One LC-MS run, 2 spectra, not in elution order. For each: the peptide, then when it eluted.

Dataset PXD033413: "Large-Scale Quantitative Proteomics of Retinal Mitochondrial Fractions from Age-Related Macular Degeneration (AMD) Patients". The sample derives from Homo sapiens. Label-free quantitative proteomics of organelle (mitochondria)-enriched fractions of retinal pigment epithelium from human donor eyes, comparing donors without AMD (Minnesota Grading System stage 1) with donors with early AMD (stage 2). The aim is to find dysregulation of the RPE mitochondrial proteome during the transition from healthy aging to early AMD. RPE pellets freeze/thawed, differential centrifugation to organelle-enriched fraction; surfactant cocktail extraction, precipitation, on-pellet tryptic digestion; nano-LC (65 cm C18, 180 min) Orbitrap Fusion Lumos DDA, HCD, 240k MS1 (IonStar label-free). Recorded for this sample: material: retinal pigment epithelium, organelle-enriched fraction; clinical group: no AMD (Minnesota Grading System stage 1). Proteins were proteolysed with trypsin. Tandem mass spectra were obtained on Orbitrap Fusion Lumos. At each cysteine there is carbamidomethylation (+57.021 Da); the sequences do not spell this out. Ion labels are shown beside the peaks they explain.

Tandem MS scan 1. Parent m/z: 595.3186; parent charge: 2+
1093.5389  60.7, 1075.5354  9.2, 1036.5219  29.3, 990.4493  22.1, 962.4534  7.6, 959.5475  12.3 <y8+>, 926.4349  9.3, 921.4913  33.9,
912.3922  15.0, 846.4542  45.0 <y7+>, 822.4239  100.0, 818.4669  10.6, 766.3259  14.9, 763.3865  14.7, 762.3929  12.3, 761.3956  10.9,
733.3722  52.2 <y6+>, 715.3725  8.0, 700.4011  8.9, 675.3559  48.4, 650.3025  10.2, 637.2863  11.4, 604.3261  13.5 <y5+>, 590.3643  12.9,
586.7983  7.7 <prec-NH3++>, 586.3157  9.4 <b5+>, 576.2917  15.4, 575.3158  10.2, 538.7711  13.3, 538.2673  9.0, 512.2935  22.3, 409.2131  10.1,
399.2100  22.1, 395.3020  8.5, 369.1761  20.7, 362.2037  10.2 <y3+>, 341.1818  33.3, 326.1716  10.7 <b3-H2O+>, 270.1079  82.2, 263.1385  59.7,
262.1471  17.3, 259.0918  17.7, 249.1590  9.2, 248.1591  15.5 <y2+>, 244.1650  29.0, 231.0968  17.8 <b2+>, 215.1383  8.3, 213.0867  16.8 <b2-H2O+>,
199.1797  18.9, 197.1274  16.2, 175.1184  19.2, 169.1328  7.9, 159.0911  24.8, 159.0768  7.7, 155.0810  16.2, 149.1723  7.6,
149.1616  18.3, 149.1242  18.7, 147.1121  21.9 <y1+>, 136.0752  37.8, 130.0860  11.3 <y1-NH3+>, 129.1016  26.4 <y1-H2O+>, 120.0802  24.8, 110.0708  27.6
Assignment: ETIIEELNTK
P(correct): 0.99
Eluted at 67.7 min

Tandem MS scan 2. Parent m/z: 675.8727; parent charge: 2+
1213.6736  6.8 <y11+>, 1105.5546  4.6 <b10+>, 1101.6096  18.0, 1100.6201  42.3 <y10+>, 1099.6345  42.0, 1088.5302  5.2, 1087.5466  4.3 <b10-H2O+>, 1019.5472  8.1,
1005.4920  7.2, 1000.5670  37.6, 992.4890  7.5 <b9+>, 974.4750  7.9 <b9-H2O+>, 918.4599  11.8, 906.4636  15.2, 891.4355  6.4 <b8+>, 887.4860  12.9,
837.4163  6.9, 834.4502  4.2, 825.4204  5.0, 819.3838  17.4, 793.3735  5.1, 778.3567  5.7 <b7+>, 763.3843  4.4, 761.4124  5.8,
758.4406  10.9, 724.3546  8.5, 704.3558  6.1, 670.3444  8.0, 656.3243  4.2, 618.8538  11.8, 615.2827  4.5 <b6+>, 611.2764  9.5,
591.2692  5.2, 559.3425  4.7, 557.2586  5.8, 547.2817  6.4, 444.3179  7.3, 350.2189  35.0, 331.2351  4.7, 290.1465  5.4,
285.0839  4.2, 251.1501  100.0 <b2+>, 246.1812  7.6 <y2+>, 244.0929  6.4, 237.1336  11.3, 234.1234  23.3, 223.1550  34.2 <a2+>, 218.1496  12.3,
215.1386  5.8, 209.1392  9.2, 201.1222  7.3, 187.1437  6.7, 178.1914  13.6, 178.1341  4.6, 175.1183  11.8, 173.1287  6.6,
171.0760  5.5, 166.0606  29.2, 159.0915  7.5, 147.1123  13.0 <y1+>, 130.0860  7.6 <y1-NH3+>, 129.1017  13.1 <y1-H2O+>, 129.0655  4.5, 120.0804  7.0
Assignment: HLGSGYYLTLVK
P(correct): 0.99
Apparently also in the isolation window: IHVLEAQDLIAK (2+, m/z 675.39): y2+ 218.1496, y3+ 331.2351, b3+ 350.2189, y4+ 444.3179, y5+ 559.3425, y7+ 758.4406, y8+ 887.4860, b8+ 906.4636, y9+ 1000.5670, b9+ 1019.5472, y10+ 1099.6345
Eluted at 67.6 min